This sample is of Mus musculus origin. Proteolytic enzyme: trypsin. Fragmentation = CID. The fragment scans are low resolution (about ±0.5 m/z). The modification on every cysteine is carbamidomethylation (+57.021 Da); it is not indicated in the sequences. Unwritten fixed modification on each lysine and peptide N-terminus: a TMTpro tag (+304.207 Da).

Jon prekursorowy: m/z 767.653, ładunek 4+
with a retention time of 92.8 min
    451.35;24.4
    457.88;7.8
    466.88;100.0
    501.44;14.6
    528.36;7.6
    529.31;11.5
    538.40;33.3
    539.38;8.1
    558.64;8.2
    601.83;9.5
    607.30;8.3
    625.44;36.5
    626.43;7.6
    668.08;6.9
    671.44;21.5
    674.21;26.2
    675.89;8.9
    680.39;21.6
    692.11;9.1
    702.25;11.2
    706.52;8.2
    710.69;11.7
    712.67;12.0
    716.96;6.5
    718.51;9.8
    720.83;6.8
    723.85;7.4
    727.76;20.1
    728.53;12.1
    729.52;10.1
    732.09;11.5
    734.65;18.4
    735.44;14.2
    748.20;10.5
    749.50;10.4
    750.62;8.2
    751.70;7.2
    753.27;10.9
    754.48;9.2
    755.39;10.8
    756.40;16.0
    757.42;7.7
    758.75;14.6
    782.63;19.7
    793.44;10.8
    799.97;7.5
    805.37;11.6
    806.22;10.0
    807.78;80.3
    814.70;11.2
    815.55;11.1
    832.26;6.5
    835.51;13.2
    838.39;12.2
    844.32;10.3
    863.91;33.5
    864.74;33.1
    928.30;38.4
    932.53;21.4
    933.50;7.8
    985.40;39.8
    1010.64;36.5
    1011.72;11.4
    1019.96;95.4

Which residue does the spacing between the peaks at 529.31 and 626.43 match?
Observed 97.12, residue mass 97.05, matched to proline (P).

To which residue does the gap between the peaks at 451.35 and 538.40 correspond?
Difference 87.05, in line with serine (S) (residue mass 87.03).

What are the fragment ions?
451.35 = y1, 538.40 = y2, 625.44 = y3, 835.51 = y5, 932.53 = y6, 466.88 = y6 2+, 529.31 = b2, 626.43 = b3, 528.36 = b7 2+, 601.83 = b8 2+, 807.78 = b13 2+, 863.91 = b14 2+, 928.30 = b15 2+, 985.40 = b16 2+, 1019.96 = b17-H3PO4 2+, 539.38 = y2 isotope

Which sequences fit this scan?
SHPPANFFGSGPILQNS(+79.97)PPLSSK
Reliability: 0.99
Other possibilities: -

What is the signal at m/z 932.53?
The signal at m/z 932.53 is annotated y6: the last 6 residues (PPLSSK), charge 1+.